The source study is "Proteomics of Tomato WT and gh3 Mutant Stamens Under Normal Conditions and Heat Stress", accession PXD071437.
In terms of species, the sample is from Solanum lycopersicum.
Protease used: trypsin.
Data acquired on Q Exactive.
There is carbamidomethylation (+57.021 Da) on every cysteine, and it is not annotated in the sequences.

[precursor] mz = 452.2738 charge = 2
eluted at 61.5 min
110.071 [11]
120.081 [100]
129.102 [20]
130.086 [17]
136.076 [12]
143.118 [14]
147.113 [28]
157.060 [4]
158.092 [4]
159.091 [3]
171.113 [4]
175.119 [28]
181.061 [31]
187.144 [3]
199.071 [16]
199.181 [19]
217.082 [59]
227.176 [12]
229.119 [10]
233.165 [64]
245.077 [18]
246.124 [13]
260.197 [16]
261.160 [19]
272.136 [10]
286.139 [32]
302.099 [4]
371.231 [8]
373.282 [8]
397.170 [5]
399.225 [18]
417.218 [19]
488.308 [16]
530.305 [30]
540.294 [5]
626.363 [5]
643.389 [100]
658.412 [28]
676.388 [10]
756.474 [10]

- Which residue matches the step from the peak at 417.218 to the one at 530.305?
  Delta = 113.087; match: leucine or isoleucine (L/I) (residue mass 113.084).

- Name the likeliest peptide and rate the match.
  FILLQNR
Confidence: 99%

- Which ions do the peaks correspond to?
  120.081 -> Imm-F, 158.092 -> y1-NH3, 175.119 -> y1, 199.181 -> internal IL-CO, 227.176 -> internal IL, 233.165 -> a2, 261.160 -> b2, 272.136 -> y2-NH3, 417.218 -> y3, 530.305 -> y4, 626.363 -> y5-NH3, 643.389 -> y5, 756.474 -> y6
Probably co-isolated: DEGIDLLK, charge 2, m/z 451.74; its peaks: 147.113 -> y1, 245.077 -> b2, 260.197 -> y2, 302.099 -> b3, 373.282 -> y3, 488.308 -> y4, 658.412 -> y6